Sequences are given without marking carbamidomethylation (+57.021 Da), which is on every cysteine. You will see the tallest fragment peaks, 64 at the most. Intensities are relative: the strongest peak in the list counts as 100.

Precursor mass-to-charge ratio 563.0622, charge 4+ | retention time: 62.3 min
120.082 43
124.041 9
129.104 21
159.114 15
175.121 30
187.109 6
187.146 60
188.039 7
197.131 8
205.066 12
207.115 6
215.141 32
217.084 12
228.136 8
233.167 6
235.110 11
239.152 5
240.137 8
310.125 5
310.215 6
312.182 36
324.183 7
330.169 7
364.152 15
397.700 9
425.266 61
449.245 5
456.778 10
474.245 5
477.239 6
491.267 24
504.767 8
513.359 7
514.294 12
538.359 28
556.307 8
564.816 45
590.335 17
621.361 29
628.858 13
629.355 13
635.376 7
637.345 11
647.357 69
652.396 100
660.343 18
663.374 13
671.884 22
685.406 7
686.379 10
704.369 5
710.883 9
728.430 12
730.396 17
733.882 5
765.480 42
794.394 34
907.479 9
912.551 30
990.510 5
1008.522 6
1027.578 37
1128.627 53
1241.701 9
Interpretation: KQSFVGM[Oxidation]LTITDFINILHR (very high, 99%)
Mods: oxidation on M7 | Theoretical neutral mass: 2248.2038 Da | Precursor error: +7.1 ppm | Bonds covered: 14 of 18
Annotated peaks: immonium F = 120.082 | y1 = 175.121 | int(LT-CO) = 187.146 | int(LT-H2O) = 197.131 | int(GM[Oxidation]) = 205.066 | int(SF-CO) = 207.115 | int(LT) = 215.141 | int(TD) = 217.084 | int(IN) = 228.136 | int(SF) = 235.110 | b2-H2O = 239.152 | b2-NH3 = 240.137 | y2 = 312.182 | b6^2 = 324.183 | int(ITD) = 330.169 | int(TDF) = 364.152 | b7^2 = 397.700 | y3 = 425.266 | y7^2 = 456.778 | int(ITDF) = 477.239 | b4 = 491.267 | b9^2 = 504.767 | y8^2 = 514.294 | y9-NH3^2 = 556.307 | y9^2 = 564.816 | b5 = 590.335 | y10^2 = 621.361 | b6 = 647.357 | y5 = 652.396 | b12-H2O^2 = 660.343 | y11-NH3^2 = 663.374 | y11^2 = 671.884 | y12^2 = 728.430 | b7-CH4SO = 730.396 | b13-H2O^2 = 733.882 | y6 = 765.480 | b7 = 794.394 | b8 = 907.479 | y7 = 912.551 | b9-H2O = 990.510 | b9 = 1008.522 | y8 = 1027.578 | y9 = 1128.627 | y10 = 1241.701

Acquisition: Species: Homo sapiens. Proteins were proteolysed with trypsin. The method of fragmentation was HCD.